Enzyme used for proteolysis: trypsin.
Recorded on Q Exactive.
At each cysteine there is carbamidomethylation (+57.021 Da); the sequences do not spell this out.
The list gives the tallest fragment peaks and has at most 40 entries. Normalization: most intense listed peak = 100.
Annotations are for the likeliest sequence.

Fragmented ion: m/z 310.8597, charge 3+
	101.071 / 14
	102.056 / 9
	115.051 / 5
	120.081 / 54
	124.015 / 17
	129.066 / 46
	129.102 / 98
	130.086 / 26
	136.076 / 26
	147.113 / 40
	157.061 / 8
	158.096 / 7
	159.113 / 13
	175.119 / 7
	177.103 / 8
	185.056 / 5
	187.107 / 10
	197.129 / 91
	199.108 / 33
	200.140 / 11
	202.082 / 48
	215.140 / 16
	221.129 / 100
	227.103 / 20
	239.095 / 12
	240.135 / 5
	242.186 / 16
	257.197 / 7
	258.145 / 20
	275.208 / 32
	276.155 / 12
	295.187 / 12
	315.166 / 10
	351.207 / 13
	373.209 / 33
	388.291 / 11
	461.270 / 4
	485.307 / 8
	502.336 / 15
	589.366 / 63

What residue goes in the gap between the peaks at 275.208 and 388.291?
With a residue mass of 113.084, leucine or isoleucine (L/I) matches the gap of 113.083.

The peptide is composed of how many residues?
Residues: 8.

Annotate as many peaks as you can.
[(147.11, "y1 +K"), (275.21, "y2 +K"), (388.29, "y3 +I"), (502.34, "y4 +N"), (589.37, "y5 +S"), (295.19, "y5^2"), (197.13, "y5^3"), (129.10, "y1-H2O"), (130.09, "y1-NH3"), (257.20, "y2-H2O"), (485.31, "y4-NH3"), (102.06, "a1"), (215.14, "a2"), (315.17, "int(SNI)")]

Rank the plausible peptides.
EIVSNIKK
Conf.: near certain, 99%